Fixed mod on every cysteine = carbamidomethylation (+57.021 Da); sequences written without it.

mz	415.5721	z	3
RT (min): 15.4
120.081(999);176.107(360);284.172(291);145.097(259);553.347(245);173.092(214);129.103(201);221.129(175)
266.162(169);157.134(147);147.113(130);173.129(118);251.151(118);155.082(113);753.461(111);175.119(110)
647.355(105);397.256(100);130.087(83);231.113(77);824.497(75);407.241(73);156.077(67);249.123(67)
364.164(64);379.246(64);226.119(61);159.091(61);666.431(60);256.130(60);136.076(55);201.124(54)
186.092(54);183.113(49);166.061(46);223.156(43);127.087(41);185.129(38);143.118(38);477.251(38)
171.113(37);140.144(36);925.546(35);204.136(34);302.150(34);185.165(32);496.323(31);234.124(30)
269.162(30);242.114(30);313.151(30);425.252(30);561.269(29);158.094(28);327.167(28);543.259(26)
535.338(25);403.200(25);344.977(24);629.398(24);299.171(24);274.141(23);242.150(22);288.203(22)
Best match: FTATASLGVIHK
Certainty: confident, 99%
Other possibilities: none in contention
Modifications: none; Molecular formula: C57H93N15O16; Calculated monoisotopic mass: 1243.6925 Da; Bond coverage: 10 of 11; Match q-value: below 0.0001; Protein match: 26S proteasome non-ATPase regulatory subunit 1 (PSMD1, Q99460); Taxon: Homo sapiens
Fragment matches:
120.081,imm F
129.103,y1-H2O
130.087,y1-NH3
143.118,internal-LG-CO
145.097,internal-TA-CO
147.113,y1
155.082,internal-TA-H2O
171.113,internal-LG
173.092,internal-TA
173.129,internal-SL-CO
183.113,internal-SL-H2O
201.124,internal-SL
221.129,a2
223.156,internal-IH-CO
231.113,b2-H2O
249.123,b2
251.151,internal-IH
256.130,internal-TAT-H2O
266.162,y2-H2O
274.141,internal-TAT
284.172,y2
302.150,b3-H2O
379.246,y3-H2O
397.256,y3
403.200,b4-H2O
407.241,internal-GVIH
496.323,y4
553.347,y5
561.269,b6-H2O
666.431,y6
753.461,y7
824.497,y8
925.546,y9

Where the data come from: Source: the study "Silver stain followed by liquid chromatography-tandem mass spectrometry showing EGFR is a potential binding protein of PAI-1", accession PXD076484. In terms of species, the sample is from Homo sapiens. Conditions of this sample: strain: Panc-1; material: pancreatic ductal adenocarcinoma cells; treatment: pull-down with bait Flag-PAI-1; extract: anti-Flag immunoprecipitate. The proteins underwent trypsin digestion. Fragmentation was carried out by HCD, with Q Exactive Plus as the instrument.